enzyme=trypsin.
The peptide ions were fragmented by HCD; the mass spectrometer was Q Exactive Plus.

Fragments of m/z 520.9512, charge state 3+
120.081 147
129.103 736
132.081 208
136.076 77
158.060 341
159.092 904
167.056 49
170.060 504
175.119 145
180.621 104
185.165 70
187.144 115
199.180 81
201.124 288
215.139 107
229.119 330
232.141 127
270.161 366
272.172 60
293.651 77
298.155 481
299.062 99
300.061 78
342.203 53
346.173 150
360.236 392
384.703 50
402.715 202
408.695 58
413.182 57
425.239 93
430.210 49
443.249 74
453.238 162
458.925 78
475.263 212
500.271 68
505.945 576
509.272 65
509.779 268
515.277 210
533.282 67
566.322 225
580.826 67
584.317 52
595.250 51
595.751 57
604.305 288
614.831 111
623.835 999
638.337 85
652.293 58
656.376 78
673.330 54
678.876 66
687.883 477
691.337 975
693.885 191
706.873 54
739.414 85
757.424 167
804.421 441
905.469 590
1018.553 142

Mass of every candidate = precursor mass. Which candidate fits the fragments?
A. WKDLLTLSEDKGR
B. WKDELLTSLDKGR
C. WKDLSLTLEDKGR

The answer is A. Matching b and y ions: 20 for A, 9 for B and 12 for C.

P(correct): 0.99
Peak identities:
mz,ion
159.092,imm. W
175.119,y1
180.621,y3(2+)
187.144,internal LT-28
201.124,internal LS
215.139,internal LT
229.119,internal DL
232.141,y2
293.651,y5-18(2+)
298.155,b2-17
342.203,internal DLL
346.173,y6(2+)
360.236,y3
402.715,y7(2+)
413.182,b3-17
430.210,b3
443.249,internal DLLT
453.238,y8(2+)
458.925,y12(3+)
475.263,y4
509.779,y9(2+)
515.277,p-17(3+)
566.322,y10(2+)
604.305,y5
614.831,y11-18(2+)
623.835,y11(2+)
656.376,b5
673.330,y6-18
678.876,y12-18(2+)
687.883,y12(2+)
691.337,y6
739.414,b6-18
757.424,b6
804.421,y7
905.469,y8
1018.553,y9